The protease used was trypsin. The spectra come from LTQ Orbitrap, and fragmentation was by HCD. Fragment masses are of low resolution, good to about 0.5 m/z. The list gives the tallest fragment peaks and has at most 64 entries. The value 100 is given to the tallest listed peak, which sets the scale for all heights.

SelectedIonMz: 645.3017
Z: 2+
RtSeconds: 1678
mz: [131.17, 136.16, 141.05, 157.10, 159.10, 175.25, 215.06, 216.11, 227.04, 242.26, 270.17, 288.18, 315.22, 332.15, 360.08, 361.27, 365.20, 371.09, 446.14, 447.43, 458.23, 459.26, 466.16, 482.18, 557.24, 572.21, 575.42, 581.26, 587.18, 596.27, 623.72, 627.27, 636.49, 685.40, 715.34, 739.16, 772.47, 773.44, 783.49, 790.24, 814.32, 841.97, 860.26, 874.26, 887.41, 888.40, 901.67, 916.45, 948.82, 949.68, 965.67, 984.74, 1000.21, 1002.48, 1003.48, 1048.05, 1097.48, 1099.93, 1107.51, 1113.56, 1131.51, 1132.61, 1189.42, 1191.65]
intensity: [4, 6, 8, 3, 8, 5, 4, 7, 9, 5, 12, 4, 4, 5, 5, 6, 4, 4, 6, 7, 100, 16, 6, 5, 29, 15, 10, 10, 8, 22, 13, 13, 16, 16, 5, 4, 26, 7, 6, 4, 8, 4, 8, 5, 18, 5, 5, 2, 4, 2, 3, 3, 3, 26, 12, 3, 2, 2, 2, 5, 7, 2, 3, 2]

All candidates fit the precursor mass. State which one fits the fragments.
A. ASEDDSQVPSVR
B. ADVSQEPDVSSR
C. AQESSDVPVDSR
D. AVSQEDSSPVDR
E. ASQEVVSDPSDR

A, that is, ASEDDSQVPSVR. b and y ions matched to peaks: 11 for A, 3 for B, 3 for C, 3 for D and 6 for E.

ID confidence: almost certain, 99%
Ion assignments: 175.25 (y1); 361.27 (y3); 458.23 (y4); 557.24 (y5); 685.40 (y6); 772.47 (y7); 887.41 (y8); 1002.48 (y9); 1131.51 (y10); 159.10 (b2); 288.18 (b3); 157.10 (y1-H2O); 1113.56 (y10-H2O); 141.05 (b2-H2O); 270.17 (b3-H2O); 587.18 (b6-H2O); 715.34 (b7-H2O); 814.32 (b8-H2O); 1097.48 (b11-H2O); 131.17 (a2); 636.49 (precursor-H2O(2+)); 459.26 (y4+i); 773.44 (y7+i); 888.40 (y8+i); 1003.48 (y9+i); 1132.61 (y10+i)